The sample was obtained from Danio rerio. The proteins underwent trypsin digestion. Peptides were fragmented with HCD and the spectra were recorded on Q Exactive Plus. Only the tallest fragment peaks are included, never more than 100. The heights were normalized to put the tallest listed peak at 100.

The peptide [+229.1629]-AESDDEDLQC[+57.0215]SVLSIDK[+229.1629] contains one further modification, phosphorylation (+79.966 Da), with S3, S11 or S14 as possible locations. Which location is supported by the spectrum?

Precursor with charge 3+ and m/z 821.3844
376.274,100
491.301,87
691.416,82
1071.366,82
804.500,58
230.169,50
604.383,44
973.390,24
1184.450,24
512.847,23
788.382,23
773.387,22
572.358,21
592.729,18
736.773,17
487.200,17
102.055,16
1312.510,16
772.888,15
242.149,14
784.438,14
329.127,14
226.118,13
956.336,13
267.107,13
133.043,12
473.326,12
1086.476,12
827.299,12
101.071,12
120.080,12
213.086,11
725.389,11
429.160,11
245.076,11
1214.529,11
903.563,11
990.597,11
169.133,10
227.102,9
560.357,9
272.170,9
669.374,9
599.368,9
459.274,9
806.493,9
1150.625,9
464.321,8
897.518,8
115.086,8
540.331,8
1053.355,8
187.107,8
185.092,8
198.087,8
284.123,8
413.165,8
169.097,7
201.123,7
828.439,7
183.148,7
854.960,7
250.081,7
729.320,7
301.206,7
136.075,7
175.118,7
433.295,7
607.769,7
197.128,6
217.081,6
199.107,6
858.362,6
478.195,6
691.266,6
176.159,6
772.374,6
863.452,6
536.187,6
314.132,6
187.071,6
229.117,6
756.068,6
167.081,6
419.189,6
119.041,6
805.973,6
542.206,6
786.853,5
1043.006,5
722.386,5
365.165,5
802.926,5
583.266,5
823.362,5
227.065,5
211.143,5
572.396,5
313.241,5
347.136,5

The modification is on S3: [+229.1629]-AES[+79.9663]DDEDLQC[+57.0215]SVLSIDK[+229.1629]. Compatible with b7 at 1071.366, b8 at 1184.450 and b9 at 1312.510: S3. Not compatible: S11. The modification must be on S3, not on S14, to fit y4 at 691.416, y5 at 804.500 and b7 at 1071.366.

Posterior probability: 99%
Annotated peaks: 101.071 imm(Q), 102.055 imm(E), 133.043 imm(C(cam)), 169.097 internal-SV-H2O, 187.107 internal-SV, 201.123 internal-LS, 217.081 internal-DE-CO, 227.065 internal-DE-H2O, 229.117 internal-DL, 230.169 whole tag, 242.149 internal-LQ, 245.076 internal-DE, 301.206 b1, 329.127 internal-C[+57.0215]SV-H2O, 347.136 internal-C[+57.0215]SV, 376.274 y1, 491.301 y2, 604.383 y3, 691.416 y4, 729.320 b5-H3PO4, 804.500 y5, 827.299 b5, 858.362 b6-H3PO4, 903.563 y6, 956.336 b6, 973.390 b7-H3PO4, 990.597 y7, 1053.355 b7-H2O, 1071.366 b7, 1086.476 b8-H3PO4, 1150.625 y8, 1184.450 b8, 1214.529 b9-H3PO4, 1312.510 b9